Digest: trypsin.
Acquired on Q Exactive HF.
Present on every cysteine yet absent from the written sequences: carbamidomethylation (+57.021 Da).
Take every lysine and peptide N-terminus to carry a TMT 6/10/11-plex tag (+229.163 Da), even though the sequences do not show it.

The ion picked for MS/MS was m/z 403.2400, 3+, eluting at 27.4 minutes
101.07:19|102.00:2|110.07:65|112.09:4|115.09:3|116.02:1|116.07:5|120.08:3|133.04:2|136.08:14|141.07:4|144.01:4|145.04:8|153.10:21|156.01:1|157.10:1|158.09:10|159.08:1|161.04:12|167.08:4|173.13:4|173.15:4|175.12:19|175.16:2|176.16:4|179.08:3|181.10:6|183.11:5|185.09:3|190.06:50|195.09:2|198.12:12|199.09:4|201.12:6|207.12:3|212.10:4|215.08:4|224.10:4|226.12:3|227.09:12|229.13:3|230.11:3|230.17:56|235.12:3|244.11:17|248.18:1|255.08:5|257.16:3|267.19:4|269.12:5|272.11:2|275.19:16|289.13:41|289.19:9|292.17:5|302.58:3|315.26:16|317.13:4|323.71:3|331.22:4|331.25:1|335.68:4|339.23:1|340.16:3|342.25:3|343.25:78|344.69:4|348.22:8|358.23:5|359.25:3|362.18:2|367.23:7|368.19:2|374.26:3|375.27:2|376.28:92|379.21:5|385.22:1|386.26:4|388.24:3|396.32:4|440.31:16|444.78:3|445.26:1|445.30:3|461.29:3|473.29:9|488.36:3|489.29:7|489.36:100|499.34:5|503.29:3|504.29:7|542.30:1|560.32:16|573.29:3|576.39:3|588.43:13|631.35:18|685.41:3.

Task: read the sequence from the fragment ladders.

In neutral form, the 3+ precursor at m/z 403.2400 has a mass of 1206.698 Da.

The y ladder begins at 19.018 (water plus a proton) and is read from the C-terminus:
y1 175.12: +156.10 = R
y? 503.29: +328.17 = an unassigned stretch
y? 560.32: +57.03 = G
y? 631.35: +71.03 = A
The gap from the last y ion to the whole peptide (MH+) is 576.36, which corresponds to an unassigned stretch

The b series goes from the N-terminus, and its starting value is a proton (1.007):
b1 343.25: +342.24 = L/I with the terminal +229.16
b2 440.31: +97.06 = P

b 440.31 plus y 631.35 differs from the neutral mass plus two protons by 137.05 = H

From these steps alone: LPHAG[328.17]R. L stands for leucine or isoleucine, which have the same mass.

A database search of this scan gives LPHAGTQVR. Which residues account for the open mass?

328.17: TQV, 328.175 by calculation
Total: 1206.704 Da calculated, 1206.698 Da from the precursor.

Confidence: 0.90
Labelled peaks: 343.25 -> b1, 110.07 -> imm. H, 230.17 -> intact tag, 101.07 -> imm. Q, 175.12 -> y1, 631.35 -> y6, 315.26 -> a1, 560.32 -> y5, 440.31 -> b2, 158.09 -> y1-NH3, 289.19 -> b3 2+, 212.10 -> internal AGT-H2O, 112.09 -> imm. R-NH3, 503.29 -> y4, 230.11 -> internal AGT, 257.16 -> y2-NH3, 385.22 -> y3-NH3, 542.30 -> y5-H2O